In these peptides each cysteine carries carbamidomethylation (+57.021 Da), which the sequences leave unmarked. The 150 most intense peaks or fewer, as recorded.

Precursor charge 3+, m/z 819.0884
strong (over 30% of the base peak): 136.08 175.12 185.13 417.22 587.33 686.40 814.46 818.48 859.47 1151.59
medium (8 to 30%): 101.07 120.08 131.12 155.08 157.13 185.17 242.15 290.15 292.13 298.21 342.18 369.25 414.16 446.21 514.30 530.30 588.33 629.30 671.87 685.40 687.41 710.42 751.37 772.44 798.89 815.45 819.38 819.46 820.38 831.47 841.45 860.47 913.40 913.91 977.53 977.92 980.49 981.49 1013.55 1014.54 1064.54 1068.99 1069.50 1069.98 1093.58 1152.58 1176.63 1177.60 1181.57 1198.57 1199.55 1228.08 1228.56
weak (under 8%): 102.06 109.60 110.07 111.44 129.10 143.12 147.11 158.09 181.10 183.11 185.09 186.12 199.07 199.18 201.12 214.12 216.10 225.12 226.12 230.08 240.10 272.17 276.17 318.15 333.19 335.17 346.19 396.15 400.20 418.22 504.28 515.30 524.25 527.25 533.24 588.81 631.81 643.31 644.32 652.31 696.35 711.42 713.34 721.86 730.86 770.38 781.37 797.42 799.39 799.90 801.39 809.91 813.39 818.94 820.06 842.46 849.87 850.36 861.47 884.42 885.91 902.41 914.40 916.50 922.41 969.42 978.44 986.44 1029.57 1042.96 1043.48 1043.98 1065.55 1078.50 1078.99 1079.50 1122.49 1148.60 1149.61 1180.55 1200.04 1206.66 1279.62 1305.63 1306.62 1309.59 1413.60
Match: RLLGSSASSPGYQSSYQVGINQR, 0.99
Modified residues: none
Mass error: +7.4 ppm
Matched intensity: 46%
Bonds covered: 14 of 22
Protein match: CTTNBP2 N-terminal-like protein (CTTNBP2NL, Q9P2B4)
Protein's organism: Homo sapiens
Neutral mass: 2454.243 Da
Peak assignments:
- Imm-Y, 136.08
- b9, 859.47
- y5, 587.33
- y6, 686.40
- y10, 1151.59
- y7, 814.46
- y3, 417.22
- y1, 175.12
- b9+i, 860.47
- Imm-Q, 101.07
- b11, 1013.55
- y5+i, 588.33
- b12, 1176.63
- y8, 977.53
- b8, 772.44
- y10+i, 1152.58
- y9, 1064.54
- y14^2, 798.89
- int PGYQ, 446.21
- b7, 685.40
- b9-18, 841.45
- int YQ, 292.13
- int PG, 155.08
- y6+i, 687.41
- a9, 831.47
- y4, 530.30
- y11, 1279.62
- b12^2, 588.81
- y3+i, 418.22
- y9+i, 1065.55
- b14^2, 696.35
- a12, 1148.60
- a12+i, 1149.61
- int PGY, 318.15
- y12^2, 721.86
- int SP, 185.09
- y3-17, 400.20
- b9+2i, 861.47
- y14^2+i, 799.39
- int PGYQS, 533.24
- b9-18+i, 842.46
- int QS, 216.10
- y11-17^2, 631.81
- y7-17, 797.42
- b15-18^2, 730.86
- y12-17^2, 713.34
- y1-17, 158.09

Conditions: Species of origin: Homo sapiens. Sample conditions: material: cell line; clinical group: cervical cancer; strain: ME180. The protease used was trypsin. Fragmentation: HCD.